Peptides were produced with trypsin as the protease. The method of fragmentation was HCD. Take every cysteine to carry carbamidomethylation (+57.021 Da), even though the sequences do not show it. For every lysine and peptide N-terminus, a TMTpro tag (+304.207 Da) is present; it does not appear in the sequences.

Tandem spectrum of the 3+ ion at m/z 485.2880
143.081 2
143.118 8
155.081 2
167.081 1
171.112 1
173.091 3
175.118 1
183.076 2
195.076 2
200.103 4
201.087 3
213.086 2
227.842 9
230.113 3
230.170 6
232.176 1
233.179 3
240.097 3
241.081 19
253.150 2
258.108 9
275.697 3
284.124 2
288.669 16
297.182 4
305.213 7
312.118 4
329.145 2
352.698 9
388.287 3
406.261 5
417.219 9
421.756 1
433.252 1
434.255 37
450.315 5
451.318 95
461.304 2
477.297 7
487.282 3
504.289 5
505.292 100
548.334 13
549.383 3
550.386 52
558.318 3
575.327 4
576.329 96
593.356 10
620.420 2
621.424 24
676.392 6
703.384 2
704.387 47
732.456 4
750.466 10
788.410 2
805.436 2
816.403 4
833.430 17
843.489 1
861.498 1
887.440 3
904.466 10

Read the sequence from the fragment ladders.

In neutral form, the 3+ precursor at m/z 485.2880 has a mass of 1452.842 Da.

y ions in order from the C-terminus, measured from water plus a proton (19.018):
y1 451.318: +432.300 = K(+304.21)
y2 550.386: +99.068 = V
y3 621.424: +71.038 = A
y4 750.466: +129.042 = E
End of the y ladder to MH+: 703.38 = an open gap

From the N-terminus, the b series, with one proton (1.007) as its origin:
b1 434.255: +433.248 = E with the terminal +304.21
b2 505.292: +71.037 = A
b3 576.329: +71.037 = A
b4 704.387: +128.058 = Q
b5 833.430: +129.043 = E
b6 904.466: +71.036 = A
End of the b ladder to MH+ - H2O: 531.37 = a gap consistent with K(+304.21) + V

The matched sequence, EAAQEAVK, has a theoretical mass of 1452.843 Da.

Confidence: 99%
Interpreted peaks: 451.318 y1; 550.386 y2; 275.697 y2++; 621.424 y3; 750.466 y4; 434.255 b1; 505.292 b2; 576.329 b3; 704.387 b4; 833.430 b5; 904.466 b6; 732.456 y4-H2O; 861.498 y5-NH3; 487.282 b2-H2O; 558.318 b3-H2O; 816.403 b5-NH3; 887.440 b6-NH3; 406.261 a1; 477.297 a2; 548.334 a3; 676.392 a4; 805.436 a5; 143.081 int. AA; 143.118 int. AV-CO; 171.112 int. AV; 173.091 int. EA-CO; 183.076 int. EA-H2O; 200.103 int. AQ; 201.087 int. EA; 230.113 int. QE-CO; 240.097 int. QE-H2O; 258.108 int. QE; 329.145 int. AQE; 305.213 tag ion